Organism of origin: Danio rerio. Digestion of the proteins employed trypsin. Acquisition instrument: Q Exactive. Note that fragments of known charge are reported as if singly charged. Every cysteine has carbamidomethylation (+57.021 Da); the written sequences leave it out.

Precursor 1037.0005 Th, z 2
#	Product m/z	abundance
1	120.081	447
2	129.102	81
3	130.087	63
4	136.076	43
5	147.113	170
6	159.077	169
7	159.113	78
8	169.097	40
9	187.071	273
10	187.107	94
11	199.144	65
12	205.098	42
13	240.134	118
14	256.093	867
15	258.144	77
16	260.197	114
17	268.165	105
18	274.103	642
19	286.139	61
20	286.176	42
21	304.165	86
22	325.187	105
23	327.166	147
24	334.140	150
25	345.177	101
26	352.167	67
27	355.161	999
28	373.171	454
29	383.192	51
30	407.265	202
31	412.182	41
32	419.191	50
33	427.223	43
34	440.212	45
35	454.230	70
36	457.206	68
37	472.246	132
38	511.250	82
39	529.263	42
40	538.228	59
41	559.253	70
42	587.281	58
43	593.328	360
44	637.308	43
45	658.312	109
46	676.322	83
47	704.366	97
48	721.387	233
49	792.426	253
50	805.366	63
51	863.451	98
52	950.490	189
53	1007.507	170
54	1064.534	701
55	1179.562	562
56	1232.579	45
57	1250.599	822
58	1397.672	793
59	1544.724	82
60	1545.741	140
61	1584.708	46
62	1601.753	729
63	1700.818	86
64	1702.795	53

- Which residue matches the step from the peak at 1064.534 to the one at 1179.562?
  A residue mass of 115.027, that of aspartate (D), matches the observed gap of 115.028.

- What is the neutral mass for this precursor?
  2071.986 Da, from (m/z − 1.00728) × 2.

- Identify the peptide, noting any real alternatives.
  DASVVGFFADGGSAAQGEFLK (99%)

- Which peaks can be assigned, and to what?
  - F immonium, 120.081
- y1-H2O+, 129.102
- y1-NH3+, 130.087
- y1+, 147.113
- a2+, 159.077
- internal SV-CO, 159.113
- internal SV-H2O, 169.097
- b2+, 187.071
- internal SV, 187.107
- internal VV, 199.144
- internal GF, 205.098
- internal ASV-H2O, 240.134
- b3-H2O+, 256.093
- internal ASV, 258.144
- y2+, 260.197
- internal SVV-H2O, 268.165
- b3+, 274.103
- internal SVV, 286.176
- internal VGF, 304.165
- internal FAD, 334.140
- a4+, 345.177
- internal GFF, 352.167
- b4-H2O+, 355.161
- b4+, 373.171
- y3+, 407.265
- b5-H2O+, 454.230
- b5+, 472.246
- b6-H2O+, 511.250
- b6+, 529.263
- y5+, 593.328
- b7-H2O+, 658.312
- b7+, 676.322
- y6-NH3+, 704.366
- y6+, 721.387
- y7+, 792.426
- y8+, 863.451
- y9+, 950.490
- y10+, 1007.507
- y11+, 1064.534
- y12+, 1179.562
- y13-H2O+, 1232.579
- y13+, 1250.599
- y14+, 1397.672
- y15+, 1544.724
- y16+, 1601.753
- y17+, 1700.818

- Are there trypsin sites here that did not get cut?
  None.

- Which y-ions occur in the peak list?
  y1, y2, y3, y5, y6, y7, y8, y9, y10, y11, y12, y13, y14, y15, y16 and y17.

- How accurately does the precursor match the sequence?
  The m/z calculates to 1036.9998, so the error is +0.7 ppm.

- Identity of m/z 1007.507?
  Peak m/z 1007.507 -> y10+: the last 10 residues (GSAAQGEFLK), charge 1+.